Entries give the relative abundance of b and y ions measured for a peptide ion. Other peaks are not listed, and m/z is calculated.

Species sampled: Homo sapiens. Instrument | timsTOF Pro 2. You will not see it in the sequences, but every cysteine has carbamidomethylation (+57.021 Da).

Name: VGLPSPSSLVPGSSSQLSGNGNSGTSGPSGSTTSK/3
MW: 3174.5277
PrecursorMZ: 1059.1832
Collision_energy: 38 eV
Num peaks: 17
270.181 65 b3
335.193 53 y3
436.240 86 y4
454.266 93 b5
580.294 67 y6
638.351 92 b7
662.802 90 y15^2
764.378 38 y8
821.400 55 y9
838.467 37 b9
908.432 58 y10
937.535 100 b10
1009.480 43 y11
1034.588 8 b11
1066.501 41 y12
1091.609 63 b12
1265.674 62 b14

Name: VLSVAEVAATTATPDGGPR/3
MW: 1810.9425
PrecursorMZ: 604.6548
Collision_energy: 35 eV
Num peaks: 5
386.215 100 y4
399.260 94 b4
501.242 87 y5
598.294 55 y6
770.379 43 y8

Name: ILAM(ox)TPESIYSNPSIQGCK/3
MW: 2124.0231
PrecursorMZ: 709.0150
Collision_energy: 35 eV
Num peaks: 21
298.213 57 b3
364.165 74 y3
395.200 68 y7^2
445.248 51 b4
452.221 55 y8^2
492.223 47 y4
546.296 20 b5
605.308 73 y5
692.340 41 y6
772.391 32 b7
789.392 69 y7
790.375 36 y14^2
859.423 46 b8
903.435 100 y8
914.416 35 y16^2
972.507 30 b9
990.467 43 y9
1153.531 22 y10
1222.602 38 b11
1266.615 31 y11
1353.647 45 y12

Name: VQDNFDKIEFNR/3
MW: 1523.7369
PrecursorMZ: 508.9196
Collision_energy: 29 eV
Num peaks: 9
436.230 84 y3
534.777 100 y8^2
565.273 99 y4
604.273 88 b5
649.312 99 y10^2
678.357 89 y5
713.341 84 y11^2
806.452 80 y6
921.479 97 y7

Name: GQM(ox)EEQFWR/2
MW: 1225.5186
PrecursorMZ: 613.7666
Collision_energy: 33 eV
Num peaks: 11
333.123 57 b3
361.198 59 y2
462.165 100 b4
508.267 79 y3
591.208 28 b5
636.325 43 y4
719.266 75 b6
765.368 64 y5
866.335 47 b7
894.410 64 y6
1041.446 29 y7

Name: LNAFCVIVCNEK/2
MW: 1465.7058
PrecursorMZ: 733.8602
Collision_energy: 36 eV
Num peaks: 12
299.171 52 b3
390.198 34 y3
446.240 58 b4
550.229 100 y4
606.270 32 b5
649.297 36 y5
705.339 78 b6
762.381 49 y6
861.450 45 y7
1021.481 58 y8
1168.549 15 y9
1239.586 40 y10

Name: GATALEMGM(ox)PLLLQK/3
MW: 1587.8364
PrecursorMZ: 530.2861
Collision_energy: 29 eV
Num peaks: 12
301.151 30 b4
388.255 15 y3
501.340 24 y4
543.277 20 b6
614.424 45 y5
644.854 11 y11^2
711.476 100 y6
731.339 21 b8
858.512 20 y7
878.375 17 b9
915.533 27 y8
1046.574 31 y9

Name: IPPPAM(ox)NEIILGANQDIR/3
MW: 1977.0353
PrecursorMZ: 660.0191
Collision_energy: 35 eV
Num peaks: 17
288.203 63 y2
387.199 32 y7^2
443.741 44 y8^2
476.287 27 b5
500.283 35 y9^2
531.289 20 y4
623.322 66 b6
645.331 43 y5
716.369 29 y6
737.365 26 b7
773.390 100 y7
866.408 36 b8
884.457 100 y16^2
886.474 32 y8
979.492 70 b9
999.558 30 y9
1092.576 22 b10